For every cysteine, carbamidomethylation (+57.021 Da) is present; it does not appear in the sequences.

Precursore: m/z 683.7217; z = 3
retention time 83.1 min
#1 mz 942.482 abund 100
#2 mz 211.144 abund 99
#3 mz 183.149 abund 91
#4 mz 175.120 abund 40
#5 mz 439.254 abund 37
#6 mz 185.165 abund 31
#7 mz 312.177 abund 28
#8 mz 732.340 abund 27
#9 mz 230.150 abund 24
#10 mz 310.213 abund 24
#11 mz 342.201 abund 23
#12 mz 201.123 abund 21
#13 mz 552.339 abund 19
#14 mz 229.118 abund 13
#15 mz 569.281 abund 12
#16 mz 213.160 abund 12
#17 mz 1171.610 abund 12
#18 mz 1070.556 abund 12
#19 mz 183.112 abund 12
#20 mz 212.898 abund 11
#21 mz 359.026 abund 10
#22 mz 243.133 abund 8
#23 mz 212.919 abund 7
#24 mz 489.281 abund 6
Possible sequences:
1) AGVPLVEIVTKPIYGAEHR (0.90)
Mods: none
Calculated mass: 2048.1419 Da
Bonds covered: 7 of 18
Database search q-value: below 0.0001
Precursor neutral mass: 2048.143 Da
Order not fixed by the main ion series: A1-V9, P12-I13, G15-E17
Marked peaks: y1 (175.120), int(VPL) (310.213), y2 (312.177), int(LVE) (342.201), int(PLVE) (439.254), int(PLVEI) (552.339), y5 (569.281), y6 (732.340), y8 (942.482), y9 (1070.556), y10 (1171.610)

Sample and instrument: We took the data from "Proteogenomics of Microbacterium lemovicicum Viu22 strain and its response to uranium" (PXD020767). This one is from Microbacterium sp. LEw-1055. Sample details: strain: Viu22. Cleaved with trypsin. The mass spectrometer was Q Exactive HF.